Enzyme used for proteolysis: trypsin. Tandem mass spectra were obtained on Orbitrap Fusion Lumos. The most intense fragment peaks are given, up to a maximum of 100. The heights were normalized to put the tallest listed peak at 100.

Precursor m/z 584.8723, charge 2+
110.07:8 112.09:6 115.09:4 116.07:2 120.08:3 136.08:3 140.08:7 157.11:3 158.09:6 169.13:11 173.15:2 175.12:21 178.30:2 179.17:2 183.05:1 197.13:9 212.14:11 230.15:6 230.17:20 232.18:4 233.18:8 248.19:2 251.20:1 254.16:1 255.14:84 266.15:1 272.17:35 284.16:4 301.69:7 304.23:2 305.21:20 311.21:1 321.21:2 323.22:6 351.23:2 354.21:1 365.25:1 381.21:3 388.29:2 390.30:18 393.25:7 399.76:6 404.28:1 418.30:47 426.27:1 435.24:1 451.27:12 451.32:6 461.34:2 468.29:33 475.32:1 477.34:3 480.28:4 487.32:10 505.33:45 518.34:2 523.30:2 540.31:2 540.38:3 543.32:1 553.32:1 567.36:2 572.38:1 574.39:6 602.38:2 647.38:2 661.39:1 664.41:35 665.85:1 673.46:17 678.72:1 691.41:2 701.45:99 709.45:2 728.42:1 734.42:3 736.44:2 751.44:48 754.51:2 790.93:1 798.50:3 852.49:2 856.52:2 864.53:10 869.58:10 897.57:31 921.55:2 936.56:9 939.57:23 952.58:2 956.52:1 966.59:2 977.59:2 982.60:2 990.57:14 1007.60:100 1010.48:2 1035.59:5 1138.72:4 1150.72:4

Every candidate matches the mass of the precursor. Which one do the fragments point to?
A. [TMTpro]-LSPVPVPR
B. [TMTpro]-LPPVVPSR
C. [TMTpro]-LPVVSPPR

Answer A: [TMTpro]-LSPVPVPR. Matched b and y ion counts: 12 for A, 3 for B and 5 for C.

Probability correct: 99%
Interpreted peaks: 175.12 (y1), 272.17 (y2), 468.29 (y4), 567.36 (y5), 664.41 (y6), 751.44 (y7), 418.30 (b1), 505.33 (b2), 602.38 (b3), 701.45 (b4), 798.50 (b5), 897.57 (b6), 157.11 (y1-18), 158.09 (y1-17), 254.16 (y2-18), 255.14 (y2-17), 354.21 (y3-17), 451.27 (y4-17), 647.38 (y6-17), 734.42 (y7-17), 487.32 (b2-18), 390.30 (a1), 477.34 (a2), 574.39 (a3), 673.46 (a4), 869.58 (a6), 169.13 (internal PV-28), 197.13 (internal PV), 266.15 (internal SPV-18), 284.16 (internal SPV), 381.21 (internal SPVP), 393.25 (internal PVPV), 112.09 (R-17 immonium), 305.21 (cleaved tag)